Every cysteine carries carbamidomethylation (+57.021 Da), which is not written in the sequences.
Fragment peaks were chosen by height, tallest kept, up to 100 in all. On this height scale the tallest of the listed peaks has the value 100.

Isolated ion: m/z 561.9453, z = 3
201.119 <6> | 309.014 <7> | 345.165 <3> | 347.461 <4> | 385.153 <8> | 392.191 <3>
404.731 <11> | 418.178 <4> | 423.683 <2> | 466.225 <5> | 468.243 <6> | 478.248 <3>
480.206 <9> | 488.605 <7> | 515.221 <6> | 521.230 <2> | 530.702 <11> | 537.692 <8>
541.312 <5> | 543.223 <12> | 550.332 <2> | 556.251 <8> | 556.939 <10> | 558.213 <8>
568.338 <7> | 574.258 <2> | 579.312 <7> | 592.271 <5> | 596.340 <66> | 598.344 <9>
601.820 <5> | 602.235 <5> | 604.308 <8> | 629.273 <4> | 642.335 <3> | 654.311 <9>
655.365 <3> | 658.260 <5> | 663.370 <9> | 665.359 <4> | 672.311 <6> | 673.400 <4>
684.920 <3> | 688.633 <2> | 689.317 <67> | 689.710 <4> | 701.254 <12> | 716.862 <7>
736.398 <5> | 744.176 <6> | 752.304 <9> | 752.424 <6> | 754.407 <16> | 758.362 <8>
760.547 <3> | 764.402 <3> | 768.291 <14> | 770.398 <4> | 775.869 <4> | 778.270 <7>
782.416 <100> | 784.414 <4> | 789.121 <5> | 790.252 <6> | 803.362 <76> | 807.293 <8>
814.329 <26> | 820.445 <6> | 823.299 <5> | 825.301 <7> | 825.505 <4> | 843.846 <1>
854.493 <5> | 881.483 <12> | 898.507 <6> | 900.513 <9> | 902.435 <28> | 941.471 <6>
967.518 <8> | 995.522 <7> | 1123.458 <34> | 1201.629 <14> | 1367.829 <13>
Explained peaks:
592.271 y5
689.317 y6
345.165 y6^2+
803.362 y7
902.435 y8
596.340 b5
782.416 b6
881.483 b7
995.522 b8
604.308 b10^2+
574.258 y5-18
466.225 b4-17
579.312 b5-17
764.402 b6-18
568.338 a5
468.243 internal-PEQL
543.223 internal-PDCGL
Proposed peptides: {"KPEQLWVNPDCGLK": "very likely, 90%"}
PTMs: only the fixed ones; Molecular formula: C75H118N20O22S; Precursor error: -18.4 ppm; Share of listed intensity explained: 47%; Cleavages seen: 6 of 13; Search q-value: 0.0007; Measured neutral mass: 1682.814 Da; Specificity: one end was not made by the enzyme; Order not shown by the fragments: K1-L5, C11-K14

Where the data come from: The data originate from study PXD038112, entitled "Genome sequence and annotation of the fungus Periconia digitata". The sample was obtained from Periconia digitata. Conditions of this sample: strain: Y3 (CNCM I-4278); material: mycelium. The proteins had been digested by trypsin. Mass spectrometer: timsTOF Pro.